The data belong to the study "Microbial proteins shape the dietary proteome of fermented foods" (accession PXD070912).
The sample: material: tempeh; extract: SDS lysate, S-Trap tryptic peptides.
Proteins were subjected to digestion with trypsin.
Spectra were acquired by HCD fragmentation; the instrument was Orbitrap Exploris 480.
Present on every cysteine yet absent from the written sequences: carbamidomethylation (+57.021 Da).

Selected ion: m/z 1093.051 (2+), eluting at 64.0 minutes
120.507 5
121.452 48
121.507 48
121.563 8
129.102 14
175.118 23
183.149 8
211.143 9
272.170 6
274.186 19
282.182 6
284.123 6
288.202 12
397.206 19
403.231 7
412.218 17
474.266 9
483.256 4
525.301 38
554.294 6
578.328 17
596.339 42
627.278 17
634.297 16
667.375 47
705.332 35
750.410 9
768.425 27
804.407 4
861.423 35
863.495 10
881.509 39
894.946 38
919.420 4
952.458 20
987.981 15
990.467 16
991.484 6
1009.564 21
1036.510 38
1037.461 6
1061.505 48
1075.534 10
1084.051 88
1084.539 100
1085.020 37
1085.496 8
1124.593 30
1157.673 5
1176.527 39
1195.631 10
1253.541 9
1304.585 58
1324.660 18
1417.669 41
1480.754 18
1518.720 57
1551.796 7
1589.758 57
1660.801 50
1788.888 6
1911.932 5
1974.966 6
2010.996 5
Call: LPADKAATLQDAEGVACAEVR
Estimated confidence: firm
Molecular formula: C91H153N27O33S | Cleavages seen: 20 of 20 | Order not fixed by the main ion series: none
Peak annotations:
1084.539 precursor-NH3^2
1084.051 precursor-H2O^2
1304.585 y12
1589.758 y15
1518.720 y14
1660.801 y16
1061.505 y10
667.375 b7
596.339 b6
1417.669 y13
881.509 b9
1176.527 y11
894.946 y17^2
1036.510 y20^2
525.301 b5
705.332 y6
861.423 y8
1124.593 b11
768.425 b8
175.118 y1
1009.564 b10
952.458 y18^2
274.186 y2
397.206 b4
1324.660 b13
1480.754 b15
412.218 PADK internal
578.328 b6-H2O
634.297 y5
990.467 y9
987.981 y19^2
1195.631 b12
863.495 b9-H2O
474.266 y4
750.410 b8-H2O
211.143 b2
183.149 a2
1551.796 b16
403.231 y3
554.294 PADKAA internal
1974.966 y19
284.123 PAD internal
282.182 b3
1788.888 y17
2010.996 b20
804.407 y7
483.256 PADKA internal